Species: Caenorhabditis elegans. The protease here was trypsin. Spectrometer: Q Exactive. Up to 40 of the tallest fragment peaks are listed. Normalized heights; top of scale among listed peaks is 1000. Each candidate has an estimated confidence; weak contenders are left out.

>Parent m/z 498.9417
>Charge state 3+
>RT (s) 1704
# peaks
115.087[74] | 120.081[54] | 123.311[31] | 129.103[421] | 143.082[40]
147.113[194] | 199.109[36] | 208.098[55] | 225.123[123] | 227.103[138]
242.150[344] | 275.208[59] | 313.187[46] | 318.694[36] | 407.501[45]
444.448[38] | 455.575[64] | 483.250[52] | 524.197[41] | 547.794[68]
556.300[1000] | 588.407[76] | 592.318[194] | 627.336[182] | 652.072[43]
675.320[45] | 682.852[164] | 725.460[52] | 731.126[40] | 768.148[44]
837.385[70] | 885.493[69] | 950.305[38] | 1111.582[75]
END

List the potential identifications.
LQAAPEC[+57.0215]HSLLKK, 0.99

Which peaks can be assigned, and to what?
y1 (147.11) | y2 (275.21) | y5 (588.41) | y6 (725.46) | y7 (885.49) | y9 (1111.58) | y9^2+ (556.30) | y11^2+ (627.34) | b2 (242.15) | b3 (313.19) | y1-18 (129.10) | y12-17^2+ (682.85) | b2-17 (225.12) | AA-28 internal (115.09) | AA internal (143.08) | PE-28 internal (199.11) | PE internal (227.10)